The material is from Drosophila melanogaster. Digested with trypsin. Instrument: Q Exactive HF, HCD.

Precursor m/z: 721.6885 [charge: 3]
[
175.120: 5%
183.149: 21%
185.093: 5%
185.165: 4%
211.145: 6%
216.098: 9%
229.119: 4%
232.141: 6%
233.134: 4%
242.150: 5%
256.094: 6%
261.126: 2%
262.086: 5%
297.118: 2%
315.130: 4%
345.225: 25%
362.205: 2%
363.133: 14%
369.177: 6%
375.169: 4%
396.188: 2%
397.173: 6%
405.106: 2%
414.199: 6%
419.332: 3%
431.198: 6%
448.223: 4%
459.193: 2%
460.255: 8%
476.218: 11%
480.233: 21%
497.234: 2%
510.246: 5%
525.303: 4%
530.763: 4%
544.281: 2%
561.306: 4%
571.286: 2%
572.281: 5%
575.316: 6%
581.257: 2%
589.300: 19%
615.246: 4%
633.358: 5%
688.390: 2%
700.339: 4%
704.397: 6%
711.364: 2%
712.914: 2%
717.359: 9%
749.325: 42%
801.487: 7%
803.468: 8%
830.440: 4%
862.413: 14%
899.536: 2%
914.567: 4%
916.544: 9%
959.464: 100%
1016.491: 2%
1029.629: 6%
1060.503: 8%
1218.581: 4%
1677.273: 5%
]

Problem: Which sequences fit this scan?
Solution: TNM[Oxidation]LLQLDGTTPIC[Carbamidomethyl]EDIGR, probability 99%

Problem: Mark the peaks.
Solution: y1 (175.120) | y2 (232.141) | y3 (345.225) | y4 (460.255) | y6 (749.325) | y6²⁺ (375.169) | y7 (862.413) | y8 (959.464) | y8²⁺ (480.233) | y9 (1060.503) | y9²⁺ (530.763) | y11 (1218.581) | b2 (216.098) | b3 (363.133) | b4 (476.218) | b5 (589.300) | b6 (717.359) | b7 (830.440) | b4-NH3 (459.193) | b5-CH4SO (525.303) | b5-H2O (571.286) | b5-NH3 (572.281) | b6-NH3 (700.339) | a4 (448.223) | a5 (561.306) | int. PI-CO (183.149) | int. PI (211.145) | int. LD (229.119) | int. M[Oxidation]L-CO (233.134) | int. LQ (242.150) | int. M[Oxidation]L (261.126) | int. NM[Oxidation] (262.086) | int. C[Carbamidomethyl]ED (405.106) | int. QLDG (414.199) | int. PIC[Carbamidomethyl]ED (615.246)

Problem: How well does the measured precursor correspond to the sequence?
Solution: The computed m/z is 721.6855; the error is therefore +4.1 ppm.